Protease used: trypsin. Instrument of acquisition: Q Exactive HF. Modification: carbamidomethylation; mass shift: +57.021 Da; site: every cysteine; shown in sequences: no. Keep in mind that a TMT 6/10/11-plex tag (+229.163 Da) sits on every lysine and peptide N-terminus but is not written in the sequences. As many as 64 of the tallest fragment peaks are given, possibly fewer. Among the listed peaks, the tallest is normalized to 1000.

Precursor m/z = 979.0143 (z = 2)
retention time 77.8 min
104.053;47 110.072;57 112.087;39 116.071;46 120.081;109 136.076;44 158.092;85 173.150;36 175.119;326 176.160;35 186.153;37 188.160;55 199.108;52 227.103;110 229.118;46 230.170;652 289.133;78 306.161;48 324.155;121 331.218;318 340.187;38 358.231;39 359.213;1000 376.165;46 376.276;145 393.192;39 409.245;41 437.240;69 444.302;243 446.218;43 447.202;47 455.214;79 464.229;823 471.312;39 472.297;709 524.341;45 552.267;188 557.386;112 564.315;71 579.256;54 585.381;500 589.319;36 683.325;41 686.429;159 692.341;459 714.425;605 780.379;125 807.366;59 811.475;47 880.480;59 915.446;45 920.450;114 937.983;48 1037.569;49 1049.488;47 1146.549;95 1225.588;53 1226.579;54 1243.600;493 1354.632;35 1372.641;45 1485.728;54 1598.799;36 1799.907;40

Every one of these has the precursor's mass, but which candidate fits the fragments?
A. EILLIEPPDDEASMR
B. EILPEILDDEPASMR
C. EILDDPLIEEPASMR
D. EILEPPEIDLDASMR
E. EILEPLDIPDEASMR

D. Counting the matched b and y ions gives 10 for A, 12 for B, 10 for C, 20 for D and 14 for E.

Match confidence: 99%
Labelled peaks: 104.053 (imm(M)); 112.087 (imm(R-NH3)); 158.092 (y1-NH3); 175.119 (y1); 199.108 (internal-EP-CO); 227.103 (internal-EP); 229.118 (internal-ID); 230.170 (cleaved tag); 289.133 (y2-NH3); 306.161 (y2); 324.155 (internal-EPP); 331.218 (a1); 340.187 (internal-LEP); 359.213 (b1); 376.165 (y3-NH3); 393.192 (y3); 437.240 (internal-LEPP); 444.302 (a2); 446.218 (y4-H2O); 447.202 (y4-NH3); 455.214 (internal-PEID); 464.229 (y4); 472.297 (b2); 552.267 (internal-PPEID); 557.386 (a3); 579.256 (y5); 585.381 (b3); 683.325 (internal-PEIDLD); 686.429 (a4); 692.341 (y6); 714.425 (b4); 807.366 (y7); 811.475 (b5); 920.450 (y8); 1037.569 (b7); 1049.488 (y9); 1146.549 (y10); 1225.588 (y11-H2O); 1226.579 (y11-NH3); 1243.600 (y11); 1354.632 (y12-H2O); 1372.641 (y12); 1485.728 (y13); 1598.799 (y14)